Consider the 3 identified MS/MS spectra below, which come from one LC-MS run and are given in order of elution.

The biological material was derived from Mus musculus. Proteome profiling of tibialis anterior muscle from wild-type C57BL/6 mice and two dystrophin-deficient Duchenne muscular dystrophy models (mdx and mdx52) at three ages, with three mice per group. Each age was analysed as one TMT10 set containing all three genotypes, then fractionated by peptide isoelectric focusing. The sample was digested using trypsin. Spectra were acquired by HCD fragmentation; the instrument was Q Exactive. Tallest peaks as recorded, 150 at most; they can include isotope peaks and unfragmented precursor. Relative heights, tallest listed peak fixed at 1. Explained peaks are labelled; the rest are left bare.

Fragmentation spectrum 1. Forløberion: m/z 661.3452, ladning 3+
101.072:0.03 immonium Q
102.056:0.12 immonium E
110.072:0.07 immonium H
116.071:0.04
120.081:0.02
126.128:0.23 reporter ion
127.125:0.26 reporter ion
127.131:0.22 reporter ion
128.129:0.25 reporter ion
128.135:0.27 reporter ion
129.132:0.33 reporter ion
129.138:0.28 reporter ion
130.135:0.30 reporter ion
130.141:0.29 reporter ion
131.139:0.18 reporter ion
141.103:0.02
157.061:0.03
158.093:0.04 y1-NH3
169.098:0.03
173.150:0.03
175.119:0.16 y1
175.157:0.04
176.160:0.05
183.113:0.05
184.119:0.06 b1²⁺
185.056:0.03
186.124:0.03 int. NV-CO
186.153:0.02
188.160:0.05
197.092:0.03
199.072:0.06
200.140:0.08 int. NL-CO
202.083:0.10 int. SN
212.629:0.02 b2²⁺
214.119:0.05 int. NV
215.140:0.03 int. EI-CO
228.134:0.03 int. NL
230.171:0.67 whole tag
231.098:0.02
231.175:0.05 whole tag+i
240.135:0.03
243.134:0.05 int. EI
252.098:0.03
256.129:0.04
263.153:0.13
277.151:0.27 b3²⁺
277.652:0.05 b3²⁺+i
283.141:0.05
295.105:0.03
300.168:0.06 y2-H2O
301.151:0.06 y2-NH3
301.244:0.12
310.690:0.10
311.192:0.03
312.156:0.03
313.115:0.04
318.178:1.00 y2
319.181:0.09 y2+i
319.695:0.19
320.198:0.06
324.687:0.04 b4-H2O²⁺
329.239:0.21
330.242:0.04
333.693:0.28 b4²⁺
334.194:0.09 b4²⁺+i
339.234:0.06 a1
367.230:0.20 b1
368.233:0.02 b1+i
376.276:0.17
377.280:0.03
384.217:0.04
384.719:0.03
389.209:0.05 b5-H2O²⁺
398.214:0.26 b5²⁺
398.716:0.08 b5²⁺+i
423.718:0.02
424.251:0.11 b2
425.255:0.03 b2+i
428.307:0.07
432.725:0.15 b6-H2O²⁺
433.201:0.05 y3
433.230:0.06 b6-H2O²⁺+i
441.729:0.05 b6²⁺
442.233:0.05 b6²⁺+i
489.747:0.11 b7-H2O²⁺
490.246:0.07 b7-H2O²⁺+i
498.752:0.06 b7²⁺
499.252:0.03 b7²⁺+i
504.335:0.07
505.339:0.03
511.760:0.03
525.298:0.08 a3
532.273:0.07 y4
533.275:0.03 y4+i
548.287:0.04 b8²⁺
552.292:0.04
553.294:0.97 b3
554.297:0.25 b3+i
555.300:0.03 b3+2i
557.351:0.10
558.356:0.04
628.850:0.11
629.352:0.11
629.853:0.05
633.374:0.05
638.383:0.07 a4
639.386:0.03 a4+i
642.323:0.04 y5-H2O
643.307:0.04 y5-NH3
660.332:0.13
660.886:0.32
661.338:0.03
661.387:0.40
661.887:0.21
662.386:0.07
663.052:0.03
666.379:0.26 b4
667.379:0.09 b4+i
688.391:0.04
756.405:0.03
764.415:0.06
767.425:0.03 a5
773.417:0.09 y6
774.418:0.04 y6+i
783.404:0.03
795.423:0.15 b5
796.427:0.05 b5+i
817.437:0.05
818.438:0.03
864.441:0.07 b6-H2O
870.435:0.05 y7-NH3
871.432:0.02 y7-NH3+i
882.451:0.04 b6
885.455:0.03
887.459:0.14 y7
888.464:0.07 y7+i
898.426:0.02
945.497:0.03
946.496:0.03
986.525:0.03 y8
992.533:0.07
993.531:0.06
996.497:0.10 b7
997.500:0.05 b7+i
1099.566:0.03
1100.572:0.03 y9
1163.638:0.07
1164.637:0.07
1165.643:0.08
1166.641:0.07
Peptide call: (+229.16)-HGEIESNVNLQVDE(+14.02)R
Confidence in the match: 90%
Could also be: none

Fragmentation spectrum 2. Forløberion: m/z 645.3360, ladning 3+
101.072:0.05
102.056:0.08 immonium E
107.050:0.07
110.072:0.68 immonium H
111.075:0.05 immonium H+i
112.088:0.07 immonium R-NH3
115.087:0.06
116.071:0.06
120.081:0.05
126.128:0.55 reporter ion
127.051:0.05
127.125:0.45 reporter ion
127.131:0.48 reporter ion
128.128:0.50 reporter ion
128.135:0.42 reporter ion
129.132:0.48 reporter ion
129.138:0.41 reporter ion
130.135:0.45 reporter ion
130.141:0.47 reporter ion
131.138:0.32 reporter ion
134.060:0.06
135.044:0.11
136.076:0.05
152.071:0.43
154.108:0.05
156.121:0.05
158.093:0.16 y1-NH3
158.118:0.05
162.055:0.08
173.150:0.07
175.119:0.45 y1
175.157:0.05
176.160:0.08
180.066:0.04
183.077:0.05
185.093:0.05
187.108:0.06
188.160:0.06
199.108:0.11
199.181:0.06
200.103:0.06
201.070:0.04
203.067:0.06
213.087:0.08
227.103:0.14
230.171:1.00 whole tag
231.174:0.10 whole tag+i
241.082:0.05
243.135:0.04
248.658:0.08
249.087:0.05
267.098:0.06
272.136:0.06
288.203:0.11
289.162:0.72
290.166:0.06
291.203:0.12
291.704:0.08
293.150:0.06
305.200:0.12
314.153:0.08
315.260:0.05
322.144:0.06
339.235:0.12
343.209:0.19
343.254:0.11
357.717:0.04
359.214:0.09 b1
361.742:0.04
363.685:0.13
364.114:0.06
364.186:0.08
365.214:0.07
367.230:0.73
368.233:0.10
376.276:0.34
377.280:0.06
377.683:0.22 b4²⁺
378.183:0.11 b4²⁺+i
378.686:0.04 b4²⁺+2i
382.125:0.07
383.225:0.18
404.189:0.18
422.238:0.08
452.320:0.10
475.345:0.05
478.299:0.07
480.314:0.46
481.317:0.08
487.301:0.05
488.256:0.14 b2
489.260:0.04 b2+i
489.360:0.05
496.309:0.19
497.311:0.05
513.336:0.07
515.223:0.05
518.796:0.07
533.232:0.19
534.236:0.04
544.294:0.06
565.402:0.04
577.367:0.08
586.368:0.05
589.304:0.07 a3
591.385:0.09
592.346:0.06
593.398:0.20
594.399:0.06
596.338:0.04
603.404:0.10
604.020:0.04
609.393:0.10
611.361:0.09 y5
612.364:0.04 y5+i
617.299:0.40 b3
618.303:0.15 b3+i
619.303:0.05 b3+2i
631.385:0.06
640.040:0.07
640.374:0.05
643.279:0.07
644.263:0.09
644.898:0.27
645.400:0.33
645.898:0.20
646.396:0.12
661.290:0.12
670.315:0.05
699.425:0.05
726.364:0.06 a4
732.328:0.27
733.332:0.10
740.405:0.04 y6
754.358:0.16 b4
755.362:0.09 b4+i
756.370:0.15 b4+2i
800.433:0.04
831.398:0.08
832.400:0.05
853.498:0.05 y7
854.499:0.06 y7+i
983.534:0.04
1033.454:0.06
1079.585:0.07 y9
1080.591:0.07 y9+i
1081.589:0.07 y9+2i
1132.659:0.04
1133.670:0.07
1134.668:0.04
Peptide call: (+229.16)-EEEHVPELESIVHR isolated at M+2
Confidence in the match: 90%
Could also be: none

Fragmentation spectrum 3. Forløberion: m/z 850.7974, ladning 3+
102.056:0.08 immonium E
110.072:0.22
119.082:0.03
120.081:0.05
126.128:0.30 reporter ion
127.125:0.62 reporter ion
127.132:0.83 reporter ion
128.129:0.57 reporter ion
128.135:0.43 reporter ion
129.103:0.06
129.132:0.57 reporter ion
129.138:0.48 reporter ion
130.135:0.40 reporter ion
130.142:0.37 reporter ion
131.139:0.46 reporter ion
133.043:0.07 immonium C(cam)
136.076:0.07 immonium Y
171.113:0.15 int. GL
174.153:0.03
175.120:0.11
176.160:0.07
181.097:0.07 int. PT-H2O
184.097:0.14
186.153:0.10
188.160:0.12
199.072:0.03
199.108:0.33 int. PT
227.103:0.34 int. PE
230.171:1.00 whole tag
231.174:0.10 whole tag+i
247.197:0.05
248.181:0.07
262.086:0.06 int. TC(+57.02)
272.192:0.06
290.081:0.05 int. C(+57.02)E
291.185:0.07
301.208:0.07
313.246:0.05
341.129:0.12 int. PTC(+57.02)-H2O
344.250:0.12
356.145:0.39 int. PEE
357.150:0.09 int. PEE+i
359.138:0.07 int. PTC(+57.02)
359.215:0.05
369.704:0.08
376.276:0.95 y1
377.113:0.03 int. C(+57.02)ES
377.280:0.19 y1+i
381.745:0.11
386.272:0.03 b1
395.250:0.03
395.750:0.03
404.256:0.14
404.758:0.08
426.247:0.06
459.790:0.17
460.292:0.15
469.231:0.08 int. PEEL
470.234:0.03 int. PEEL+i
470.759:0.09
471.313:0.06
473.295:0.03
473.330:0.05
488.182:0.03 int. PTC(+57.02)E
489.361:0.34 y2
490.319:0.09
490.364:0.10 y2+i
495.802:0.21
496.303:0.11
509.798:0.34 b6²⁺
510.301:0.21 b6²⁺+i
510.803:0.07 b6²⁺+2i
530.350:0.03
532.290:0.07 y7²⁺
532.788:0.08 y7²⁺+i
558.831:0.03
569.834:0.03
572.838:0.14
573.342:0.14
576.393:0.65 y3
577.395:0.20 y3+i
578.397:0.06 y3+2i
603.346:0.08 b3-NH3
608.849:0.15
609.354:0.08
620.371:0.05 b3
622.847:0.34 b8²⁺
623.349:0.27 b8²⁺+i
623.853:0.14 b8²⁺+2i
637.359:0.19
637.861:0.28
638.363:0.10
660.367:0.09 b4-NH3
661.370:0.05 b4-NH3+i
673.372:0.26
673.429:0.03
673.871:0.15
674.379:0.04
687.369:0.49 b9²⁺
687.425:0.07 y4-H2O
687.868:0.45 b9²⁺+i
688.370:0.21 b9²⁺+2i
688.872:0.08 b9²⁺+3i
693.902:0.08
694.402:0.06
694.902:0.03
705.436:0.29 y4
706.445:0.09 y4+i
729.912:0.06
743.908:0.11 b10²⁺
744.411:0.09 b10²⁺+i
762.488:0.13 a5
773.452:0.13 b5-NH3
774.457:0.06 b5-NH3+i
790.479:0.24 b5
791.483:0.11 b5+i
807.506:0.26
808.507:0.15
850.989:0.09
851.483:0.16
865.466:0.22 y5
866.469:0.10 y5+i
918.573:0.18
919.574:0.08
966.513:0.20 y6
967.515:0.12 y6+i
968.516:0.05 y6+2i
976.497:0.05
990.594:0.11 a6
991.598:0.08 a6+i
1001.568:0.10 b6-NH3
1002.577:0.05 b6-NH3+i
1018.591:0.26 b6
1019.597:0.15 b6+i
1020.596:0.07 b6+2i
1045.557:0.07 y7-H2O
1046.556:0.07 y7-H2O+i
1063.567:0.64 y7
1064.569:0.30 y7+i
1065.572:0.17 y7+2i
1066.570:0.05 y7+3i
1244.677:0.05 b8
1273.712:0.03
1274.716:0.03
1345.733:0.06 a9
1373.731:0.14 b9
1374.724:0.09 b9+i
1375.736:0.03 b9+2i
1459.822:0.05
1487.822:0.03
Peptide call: (+229.16)-RYAGLK(+100.02)PEELPTC(+57.02)ESLK(+229.16) isolated at M+1
Confidence in the match: 90%
Could also be: none